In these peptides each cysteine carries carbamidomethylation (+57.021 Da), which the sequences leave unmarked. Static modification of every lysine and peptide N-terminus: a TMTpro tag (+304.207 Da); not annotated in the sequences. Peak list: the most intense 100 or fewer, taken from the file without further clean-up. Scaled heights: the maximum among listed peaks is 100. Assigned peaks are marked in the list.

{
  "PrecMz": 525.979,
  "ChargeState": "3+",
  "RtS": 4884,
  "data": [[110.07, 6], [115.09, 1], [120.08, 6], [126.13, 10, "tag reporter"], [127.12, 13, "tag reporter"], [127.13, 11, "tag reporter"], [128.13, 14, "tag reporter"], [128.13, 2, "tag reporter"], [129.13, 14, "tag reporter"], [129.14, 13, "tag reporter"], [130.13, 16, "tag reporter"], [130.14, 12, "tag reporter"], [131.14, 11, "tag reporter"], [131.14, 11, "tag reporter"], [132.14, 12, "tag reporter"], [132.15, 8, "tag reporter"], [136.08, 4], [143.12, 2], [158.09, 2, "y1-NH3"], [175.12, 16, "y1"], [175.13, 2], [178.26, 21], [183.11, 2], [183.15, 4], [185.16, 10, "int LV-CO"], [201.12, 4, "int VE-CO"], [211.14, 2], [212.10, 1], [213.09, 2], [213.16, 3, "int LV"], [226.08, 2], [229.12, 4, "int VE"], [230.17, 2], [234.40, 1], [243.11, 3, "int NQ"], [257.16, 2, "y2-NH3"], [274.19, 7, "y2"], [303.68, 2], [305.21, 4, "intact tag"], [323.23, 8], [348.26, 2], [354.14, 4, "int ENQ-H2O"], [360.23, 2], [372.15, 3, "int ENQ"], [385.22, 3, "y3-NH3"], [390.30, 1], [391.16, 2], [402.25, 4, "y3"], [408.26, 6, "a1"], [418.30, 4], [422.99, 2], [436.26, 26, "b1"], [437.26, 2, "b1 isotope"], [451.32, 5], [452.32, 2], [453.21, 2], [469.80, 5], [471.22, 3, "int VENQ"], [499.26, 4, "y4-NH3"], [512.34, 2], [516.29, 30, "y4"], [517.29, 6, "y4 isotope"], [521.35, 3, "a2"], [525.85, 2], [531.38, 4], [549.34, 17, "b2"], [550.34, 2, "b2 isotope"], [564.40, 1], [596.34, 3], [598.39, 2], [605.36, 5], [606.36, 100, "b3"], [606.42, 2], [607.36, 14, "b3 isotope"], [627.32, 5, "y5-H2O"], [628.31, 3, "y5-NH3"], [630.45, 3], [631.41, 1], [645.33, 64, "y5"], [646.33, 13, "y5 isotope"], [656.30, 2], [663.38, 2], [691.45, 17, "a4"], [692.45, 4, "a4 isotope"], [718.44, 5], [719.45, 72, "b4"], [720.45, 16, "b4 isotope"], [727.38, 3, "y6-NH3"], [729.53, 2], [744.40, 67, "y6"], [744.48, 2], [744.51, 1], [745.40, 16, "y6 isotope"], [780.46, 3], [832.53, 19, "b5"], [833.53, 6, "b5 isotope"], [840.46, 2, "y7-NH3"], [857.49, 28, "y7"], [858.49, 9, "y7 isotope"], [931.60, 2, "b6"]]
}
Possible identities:
#1 MLGILVENQVR (0.99)
Modified residues: only the fixed ones; Calculated mass: 1574.9139 Da; Cleavages seen: 10 of 10; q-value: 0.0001; Protein match: D-glutamate cyclase, mitochondrial (Dglucy, Q8BH86); Location: 572-582; Neutral mass: 1574.915 Da

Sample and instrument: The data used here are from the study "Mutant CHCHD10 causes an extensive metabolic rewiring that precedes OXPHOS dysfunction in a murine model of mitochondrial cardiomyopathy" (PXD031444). The biological source of the sample is Mus musculus. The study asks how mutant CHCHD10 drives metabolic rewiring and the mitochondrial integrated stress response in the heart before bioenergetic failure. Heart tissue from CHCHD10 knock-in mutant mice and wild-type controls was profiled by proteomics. Experimental condition: material: heart. Protein digestion was performed with trypsin. MS/MS on Orbitrap Fusion Lumos, fragmentation by HCD.